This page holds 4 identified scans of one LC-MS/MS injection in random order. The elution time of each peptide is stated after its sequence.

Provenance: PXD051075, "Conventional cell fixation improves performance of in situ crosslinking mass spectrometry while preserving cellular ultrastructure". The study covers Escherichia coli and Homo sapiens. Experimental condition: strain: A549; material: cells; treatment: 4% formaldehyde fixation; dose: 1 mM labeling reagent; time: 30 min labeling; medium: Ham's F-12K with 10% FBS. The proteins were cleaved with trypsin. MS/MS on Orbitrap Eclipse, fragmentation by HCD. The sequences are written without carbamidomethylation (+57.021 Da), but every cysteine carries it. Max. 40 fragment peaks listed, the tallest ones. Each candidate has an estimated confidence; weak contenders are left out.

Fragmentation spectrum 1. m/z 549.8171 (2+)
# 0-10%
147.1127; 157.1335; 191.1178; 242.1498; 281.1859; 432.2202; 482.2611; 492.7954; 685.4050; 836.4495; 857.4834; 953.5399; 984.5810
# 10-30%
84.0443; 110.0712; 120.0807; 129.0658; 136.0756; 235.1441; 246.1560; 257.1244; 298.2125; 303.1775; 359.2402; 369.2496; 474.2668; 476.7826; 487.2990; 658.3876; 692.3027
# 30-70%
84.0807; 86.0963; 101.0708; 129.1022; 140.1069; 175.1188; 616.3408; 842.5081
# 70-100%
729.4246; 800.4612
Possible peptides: {"GAQLAK(prop)DIAR": "90%"}
Assignments: 175.12 = y1, 246.16 = y2, 359.24 = y3, 474.27 = y4, 658.39 = y5, 729.42 = y6, 842.51 = y7, 129.07 = b2, 257.12 = b3, 953.54 = y8-NH3, 476.78 = y8-H2O^2, 836.45 = b8-NH3, 101.07 = a2, 242.15 = int. QL, 369.25 = int. LAK(prop), 84.04 = immonium Q-NH3, 86.10 = immonium L/I
tR = 59.4 min

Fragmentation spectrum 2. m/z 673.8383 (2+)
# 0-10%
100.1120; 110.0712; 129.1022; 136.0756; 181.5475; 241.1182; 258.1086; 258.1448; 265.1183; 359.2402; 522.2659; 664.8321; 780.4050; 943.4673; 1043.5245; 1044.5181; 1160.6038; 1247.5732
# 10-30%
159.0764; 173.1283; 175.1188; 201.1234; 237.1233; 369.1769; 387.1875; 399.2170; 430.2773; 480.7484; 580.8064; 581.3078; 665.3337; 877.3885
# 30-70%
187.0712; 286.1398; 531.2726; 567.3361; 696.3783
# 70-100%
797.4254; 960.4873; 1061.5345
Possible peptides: {"DAVTYTEHAK(prop)R": "90%"}
Assignments: 175.12 = y1, 359.24 = y2, 430.28 = y3, 567.34 = y4, 696.38 = y5, 797.43 = y6, 399.22 = y6^2, 960.49 = y7, 480.75 = y7^2, 1061.53 = y8, 531.27 = y8^2, 1160.60 = y9, 580.81 = y9^2, 187.07 = b2, 286.14 = b3, 387.19 = b4, 780.41 = y6-NH3, 943.47 = y7-NH3, 1043.52 = y8-H2O, 1044.52 = y8-NH3, 522.27 = y8-H2O^2, 369.18 = b4-H2O, 159.08 = a2, 258.14 = a3, 664.83 = precursor-H2O^2, 173.13 = int. VT-CO, 201.12 = int. VT, 237.12 = int. TY-CO, 265.12 = int. TY, 110.07 = immonium H, 136.08 = immonium Y, 581.31 = y9^2 isotope, 665.33 = precursor-H2O^2 isotope
tR = 42.4 min

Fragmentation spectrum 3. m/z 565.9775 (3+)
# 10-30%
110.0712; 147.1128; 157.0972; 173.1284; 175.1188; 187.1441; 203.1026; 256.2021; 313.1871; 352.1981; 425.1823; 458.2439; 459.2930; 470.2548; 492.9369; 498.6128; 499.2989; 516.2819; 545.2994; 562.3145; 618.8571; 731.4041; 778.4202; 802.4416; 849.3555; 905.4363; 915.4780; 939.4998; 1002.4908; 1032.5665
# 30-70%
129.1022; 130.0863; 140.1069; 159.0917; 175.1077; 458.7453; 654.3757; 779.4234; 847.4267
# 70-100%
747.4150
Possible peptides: {"TTWAIK(prop)HAASNPSKK": "90%"}
Assignments: 147.11 = y1, 459.29 = y4, 731.40 = y7, 802.44 = y8, 939.50 = y9, 470.25 = y9^2, 562.31 = y10^2, 618.86 = y11^2, 654.38 = y12^2, 747.42 = y13^2, 498.61 = y13^3, 203.10 = b2, 129.10 = y1-H2O, 130.09 = y1-NH3, 175.11 = a2, 313.19 = int. PSK, 110.07 = immonium H, 159.09 = immonium W
tR = 40.0 min

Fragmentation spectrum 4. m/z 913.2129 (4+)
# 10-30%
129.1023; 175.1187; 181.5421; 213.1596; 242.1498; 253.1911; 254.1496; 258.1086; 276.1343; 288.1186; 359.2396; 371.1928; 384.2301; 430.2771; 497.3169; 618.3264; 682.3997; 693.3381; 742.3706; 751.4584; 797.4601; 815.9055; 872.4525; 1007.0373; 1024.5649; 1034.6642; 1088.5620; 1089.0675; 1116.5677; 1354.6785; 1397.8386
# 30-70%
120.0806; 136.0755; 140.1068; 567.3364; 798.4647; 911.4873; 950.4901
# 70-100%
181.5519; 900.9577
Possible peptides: {"FQSAAIGALQEASEAYLVGLFEDTNLCAIHAK(prop)R": "90%"}
Assignments: 175.12 = y1, 359.24 = y2, 430.28 = y3, 567.34 = y4, 751.46 = y6, 911.49 = y7, 1024.56 = y8, 1354.68 = y11, 742.37 = y12^2, 815.91 = y13^2, 872.45 = y14^2, 900.96 = y15^2, 950.49 = y16^2, 1007.04 = y17^2, 1088.56 = y18^2, 276.13 = b2, 618.33 = b6, 1116.57 = b11, 213.16 = int. LV, 242.15 = int. LQ, 258.11 = int. QE, 288.12 = int. EAS, 371.19 = int. LQE, 120.08 = immonium F, 136.08 = immonium Y, 1089.07 = y18^2 isotope
tR = 212.5 min